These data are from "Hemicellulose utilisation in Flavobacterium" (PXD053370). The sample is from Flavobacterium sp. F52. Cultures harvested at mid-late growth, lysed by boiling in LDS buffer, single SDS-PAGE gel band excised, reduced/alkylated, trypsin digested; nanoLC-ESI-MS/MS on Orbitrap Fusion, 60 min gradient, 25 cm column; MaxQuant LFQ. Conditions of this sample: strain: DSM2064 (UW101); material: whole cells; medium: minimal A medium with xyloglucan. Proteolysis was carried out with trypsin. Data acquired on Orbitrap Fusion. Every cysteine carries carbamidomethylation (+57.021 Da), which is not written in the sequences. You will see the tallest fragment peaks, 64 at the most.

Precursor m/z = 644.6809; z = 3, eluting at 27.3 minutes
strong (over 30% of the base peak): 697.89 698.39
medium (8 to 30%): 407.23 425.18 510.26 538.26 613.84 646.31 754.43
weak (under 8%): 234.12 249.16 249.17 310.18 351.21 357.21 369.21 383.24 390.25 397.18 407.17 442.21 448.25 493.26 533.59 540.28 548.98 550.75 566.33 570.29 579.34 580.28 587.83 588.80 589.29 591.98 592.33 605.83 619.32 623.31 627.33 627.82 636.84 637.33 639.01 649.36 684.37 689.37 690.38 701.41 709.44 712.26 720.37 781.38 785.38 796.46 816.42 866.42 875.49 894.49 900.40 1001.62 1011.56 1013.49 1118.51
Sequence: TGEHLPAPTVIDRVEAAR
Match probability: 90%
Modified residues: none; Chemical formula: C83H138N26O27; Precursor error: -0.8 ppm; Explained intensity: 70%; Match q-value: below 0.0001; Order not shown by the fragments: T1-H4, P8-I11, R13-R18
Labelled peaks: 698.39 (y13²⁺+i) | 697.89 (y13²⁺) | 425.18 (b4) | 754.43 (y14²⁺) | 538.26 (b5) | 510.26 (a5) | 613.84 (y11²⁺) | 649.36 (y12²⁺) | 1011.56 (y9-NH3) | 397.18 (a4) | 351.21 (y6²⁺) | 407.17 (b4-H2O) | 689.37 (y13-NH3²⁺) | 816.42 (y7) | 493.26 (b10-H2O²⁺) | 684.37 (y6-NH3) | 639.01 (p-NH3³⁺) | 701.41 (y6) | 785.38 (b8-H2O) | 369.21 (int(APTV))